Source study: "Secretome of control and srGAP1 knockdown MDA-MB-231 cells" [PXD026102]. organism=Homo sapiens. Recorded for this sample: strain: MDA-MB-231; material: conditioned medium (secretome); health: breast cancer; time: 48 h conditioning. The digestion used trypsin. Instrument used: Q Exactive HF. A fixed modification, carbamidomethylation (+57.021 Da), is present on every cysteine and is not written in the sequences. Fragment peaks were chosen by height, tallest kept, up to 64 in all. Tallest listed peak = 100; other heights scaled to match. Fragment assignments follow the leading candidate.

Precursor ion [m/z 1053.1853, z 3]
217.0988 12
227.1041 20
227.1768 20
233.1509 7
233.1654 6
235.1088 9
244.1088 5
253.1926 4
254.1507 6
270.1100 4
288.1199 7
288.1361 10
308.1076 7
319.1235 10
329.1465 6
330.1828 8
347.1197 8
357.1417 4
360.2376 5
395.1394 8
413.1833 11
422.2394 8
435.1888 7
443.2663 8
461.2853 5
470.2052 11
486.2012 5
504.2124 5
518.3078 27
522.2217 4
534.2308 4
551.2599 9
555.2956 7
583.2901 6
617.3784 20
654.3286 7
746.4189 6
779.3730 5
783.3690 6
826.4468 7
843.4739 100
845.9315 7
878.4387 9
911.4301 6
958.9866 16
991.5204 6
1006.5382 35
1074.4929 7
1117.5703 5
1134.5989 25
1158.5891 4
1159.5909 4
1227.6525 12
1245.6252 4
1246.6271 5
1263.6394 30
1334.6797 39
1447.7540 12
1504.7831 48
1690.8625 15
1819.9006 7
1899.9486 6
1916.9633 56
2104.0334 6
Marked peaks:
y3 360.2376
y4 461.2853
y5 518.3078
y6 617.3784
y7 746.4189
y8 843.4739
y8++ 422.2394
y9 1006.5382
y10 1134.5989
y11 1263.6394
y12 1334.6797
y13 1447.7540
y14 1504.7831
y15 1690.8625
y15++ 845.9315
y16 1819.9006
y17 1916.9633
y17++ 958.9866
b2 227.1768
y8-NH3 826.4468
y10-NH3 1117.5703
y11-H2O 1245.6252
y17-NH3 1899.9486
b4-H2O 443.2663
internal FS-H2O 217.0988
internal PE 227.1041
internal FS 235.1088
internal WG 244.1088
internal SAE-H2O 270.1100
internal SAE 288.1199
internal FC 308.1076
internal CW-CO 319.1235
internal AEQ 329.1465
internal CW 347.1197
internal SFC 395.1394
internal WPE 413.1833
internal FSAE 435.1888
internal PEWG 470.2052
internal PEWGL 583.2901
internal PEWGLA 654.3286
y11-H2O 13C 1246.6271
Sequences that fit:
1. LLFSAESFCWPEWGLAEQYPEVGTGKR | 99%
Modified residues: only the fixed ones; Molecular formula: C146H209N35O42S; Calculated mass: 3156.5015 Da; Error: +10.3 ppm; Matched intensity: 82%; Backbone bonds with an ion: 16 of 26; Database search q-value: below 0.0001; Observed mass: 3156.534 Da